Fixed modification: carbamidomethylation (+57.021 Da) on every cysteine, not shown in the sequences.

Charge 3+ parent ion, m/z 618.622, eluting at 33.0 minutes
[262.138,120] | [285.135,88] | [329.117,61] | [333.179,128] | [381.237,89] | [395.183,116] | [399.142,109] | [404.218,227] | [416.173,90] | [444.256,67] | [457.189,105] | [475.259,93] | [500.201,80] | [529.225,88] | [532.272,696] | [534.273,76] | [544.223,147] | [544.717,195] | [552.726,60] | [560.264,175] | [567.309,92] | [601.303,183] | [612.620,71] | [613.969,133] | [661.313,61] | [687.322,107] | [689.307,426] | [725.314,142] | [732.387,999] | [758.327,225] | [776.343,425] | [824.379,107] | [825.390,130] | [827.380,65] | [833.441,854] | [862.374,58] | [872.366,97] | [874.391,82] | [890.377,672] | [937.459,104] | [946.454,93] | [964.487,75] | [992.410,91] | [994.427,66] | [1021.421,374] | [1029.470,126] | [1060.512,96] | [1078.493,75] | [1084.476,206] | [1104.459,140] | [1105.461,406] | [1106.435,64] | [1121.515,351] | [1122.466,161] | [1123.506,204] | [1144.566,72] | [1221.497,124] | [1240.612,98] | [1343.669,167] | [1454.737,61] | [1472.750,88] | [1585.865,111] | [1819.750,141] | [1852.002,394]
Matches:
  HFQFESNMTLSGAAADK - 0.99
Chemical formula: C80H120N22O27S | Share of listed intensity explained: 61% | Backbone bonds with an ion: 12 of 16 | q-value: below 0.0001
Matched peaks: y2 at 262.138, b2 at 285.135, y3 at 333.179, b3-H2O at 395.183, y4 at 404.218, y5 at 475.259, y6 at 532.272, b9-H2O²⁺ at 552.726, b4 at 560.264, y7-H2O at 601.303, precursor-H2O³⁺ at 612.620, a5 at 661.313, b5 at 689.307, y8 at 732.387, b6-H2O at 758.327, b6 at 776.343, y9 at 833.441, b7-H2O at 872.366, b7 at 890.377, y10-H2O at 946.454, y10 at 964.487, b8 at 1021.421, y11-H2O at 1060.512, b9-H2O at 1104.459, b9-NH3 at 1105.461, b9 at 1122.466

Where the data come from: Sample: Flavobacterium johnsoniae. The proteins had been digested by trypsin. Mass spectrometer used: timsTOF Pro.